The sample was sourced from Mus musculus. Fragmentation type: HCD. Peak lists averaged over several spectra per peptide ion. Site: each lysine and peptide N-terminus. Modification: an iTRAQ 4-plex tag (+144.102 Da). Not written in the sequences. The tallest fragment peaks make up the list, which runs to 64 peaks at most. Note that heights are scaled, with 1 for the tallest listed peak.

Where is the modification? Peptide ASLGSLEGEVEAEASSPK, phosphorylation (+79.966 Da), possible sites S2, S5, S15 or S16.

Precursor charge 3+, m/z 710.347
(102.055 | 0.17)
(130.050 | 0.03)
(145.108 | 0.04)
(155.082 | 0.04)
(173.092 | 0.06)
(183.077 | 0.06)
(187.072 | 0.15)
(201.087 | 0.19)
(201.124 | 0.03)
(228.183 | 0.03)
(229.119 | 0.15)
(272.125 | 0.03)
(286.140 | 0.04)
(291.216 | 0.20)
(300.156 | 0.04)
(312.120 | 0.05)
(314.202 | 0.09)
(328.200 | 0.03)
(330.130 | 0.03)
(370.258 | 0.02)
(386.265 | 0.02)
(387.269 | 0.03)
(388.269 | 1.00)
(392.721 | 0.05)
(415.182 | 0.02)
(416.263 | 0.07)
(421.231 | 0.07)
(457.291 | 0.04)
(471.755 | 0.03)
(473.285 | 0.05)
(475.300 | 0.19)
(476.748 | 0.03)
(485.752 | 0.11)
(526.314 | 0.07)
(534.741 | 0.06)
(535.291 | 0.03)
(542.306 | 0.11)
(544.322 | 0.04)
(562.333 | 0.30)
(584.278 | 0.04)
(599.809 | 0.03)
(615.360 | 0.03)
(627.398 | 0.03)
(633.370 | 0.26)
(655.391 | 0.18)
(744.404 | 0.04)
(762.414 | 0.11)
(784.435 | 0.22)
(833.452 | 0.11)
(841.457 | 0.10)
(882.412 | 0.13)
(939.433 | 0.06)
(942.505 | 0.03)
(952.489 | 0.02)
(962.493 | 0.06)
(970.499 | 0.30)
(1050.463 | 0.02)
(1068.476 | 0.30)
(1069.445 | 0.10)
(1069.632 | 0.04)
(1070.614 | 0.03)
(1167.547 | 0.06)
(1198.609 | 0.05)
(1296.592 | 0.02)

The site that agrees with b3 at 416.263 and b4 at 473.285 is S5 and not S2. Ion evidence (y4 at 562.333, y5 at 633.370 and b9 at 1068.476) fits S5, not S15. The assignment to S5 agrees with y4 at 562.333, y5 at 633.370 and b9 at 1068.476, while the assignment to S16 does not. The site is S5: ASLGS(+79.97)LEGEVEAEASSPK.

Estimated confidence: 99%
Peaks accounted for: imm(E) = 102.055, intact tag = 145.108, internal EA-CO = 173.092, internal EA-H2O = 183.077, internal EG = 187.072, internal EA = 201.087, internal SL = 201.124, internal EV = 229.119, internal AEA = 272.125, internal GEV = 286.140, y1 = 291.216, internal LEG = 300.156, internal EAE-H2O = 312.120, internal EAE = 330.130, y2-H2O = 370.258, y2 = 388.269, internal EGEV = 415.182, b3 = 416.263, y3-H2O = 457.291, b4 = 473.285, y3 = 475.300, b5-H3PO4 = 542.306, y4-H2O = 544.322, y4 = 562.333, y5-H2O = 615.360, y5 = 633.370, b6-H3PO4 = 655.391, y6-H2O = 744.404, y6 = 762.414, b7-H3PO4 = 784.435, y7 = 833.452, b8-H3PO4 = 841.457, b7 = 882.412, b8 = 939.433, y8 = 962.493, b9-H3PO4 = 970.499, b9-H2O = 1050.463, b9 = 1068.476, b10 = 1167.547, b11-H3PO4 = 1198.609, b11 = 1296.592